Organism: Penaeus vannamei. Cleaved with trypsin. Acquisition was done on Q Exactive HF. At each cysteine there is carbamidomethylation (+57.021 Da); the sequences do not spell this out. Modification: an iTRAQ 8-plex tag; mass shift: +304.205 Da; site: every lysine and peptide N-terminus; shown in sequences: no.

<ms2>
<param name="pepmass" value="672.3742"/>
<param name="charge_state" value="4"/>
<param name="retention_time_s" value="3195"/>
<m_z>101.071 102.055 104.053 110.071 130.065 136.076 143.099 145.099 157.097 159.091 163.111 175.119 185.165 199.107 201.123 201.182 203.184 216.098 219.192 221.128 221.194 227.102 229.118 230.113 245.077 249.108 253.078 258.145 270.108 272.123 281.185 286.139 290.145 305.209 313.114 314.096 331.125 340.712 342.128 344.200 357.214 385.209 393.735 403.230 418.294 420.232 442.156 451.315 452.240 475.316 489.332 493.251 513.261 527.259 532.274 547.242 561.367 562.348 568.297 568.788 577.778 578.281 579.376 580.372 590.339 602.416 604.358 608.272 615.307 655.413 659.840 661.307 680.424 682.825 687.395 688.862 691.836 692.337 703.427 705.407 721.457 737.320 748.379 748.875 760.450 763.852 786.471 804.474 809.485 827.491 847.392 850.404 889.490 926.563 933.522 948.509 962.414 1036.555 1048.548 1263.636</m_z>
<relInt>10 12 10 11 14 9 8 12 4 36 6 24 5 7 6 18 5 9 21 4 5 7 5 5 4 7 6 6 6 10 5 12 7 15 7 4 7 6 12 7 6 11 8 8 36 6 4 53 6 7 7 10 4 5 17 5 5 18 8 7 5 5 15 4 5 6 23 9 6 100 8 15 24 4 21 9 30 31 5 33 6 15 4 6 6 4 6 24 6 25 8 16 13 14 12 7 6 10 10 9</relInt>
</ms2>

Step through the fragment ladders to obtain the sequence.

With m/z 672.3742 and charge 4+, the precursor has a neutral mass of 2685.468 Da.

y ions read from the C-terminal end; the starting point is water plus a proton (19.018):
y1 451.315: +432.297 = K(+304.21)
y2 579.376: +128.061 = Q
y3 680.424: +101.048 = T
y4 827.491: +147.067 = F
y5 926.563: +99.072 = V
From the end of the y ladder to the whole peptide (MH+): 1759.91 = an unread stretch

b ions: N-terminus first, starting mass one proton (1.007):
b1 418.294: +417.287 = L/I with the terminal +304.21
b2 475.316: +57.022 = G
b3 604.358: +129.042 = E
b4 705.407: +101.049 = T
b5 804.474: +99.067 = V
b6 933.522: +129.048 = E
b7 1048.548: +115.026 = D
b9 1263.636: +215.088 = a gap consistent with N + T, or Q + S

The complement of y 926.563 lies 497.28 from b 1263.636: an unread stretch

The steps fix LGETVED<215.088><497.28>VFTQK, where a mass stands for residues that they leave open. Read L as L or I.

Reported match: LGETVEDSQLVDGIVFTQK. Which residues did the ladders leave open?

SQ weighs 215.091, for the gap of 215.088.
LVDGI weighs 497.285, for the gap of 497.28.
The whole peptide comes to 2685.469 Da, against 2685.468 measured.

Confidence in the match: 99%
Marked peaks: 451.32: y1, 579.38: y2, 680.42: y3, 340.71: y3^2, 827.49: y4, 926.56: y5, 418.29: b1, 475.32: b2, 604.36: b3, 705.41: b4, 804.47: b5, 933.52: b6, 1048.55: b7, 1263.64: b9, 561.37: y2-H2O, 562.35: y2-NH3, 809.49: y4-H2O, 703.43: y10-H2O^2, 687.40: b4-H2O, 786.47: b5-H2O, 272.12: int. VDG, 286.14: int. DGI, 313.11: int. DSQ-H2O, 331.13: int. DSQ, 385.21: int. LVDG, 101.07: imm Q, 102.06: imm E, 305.21: whole tag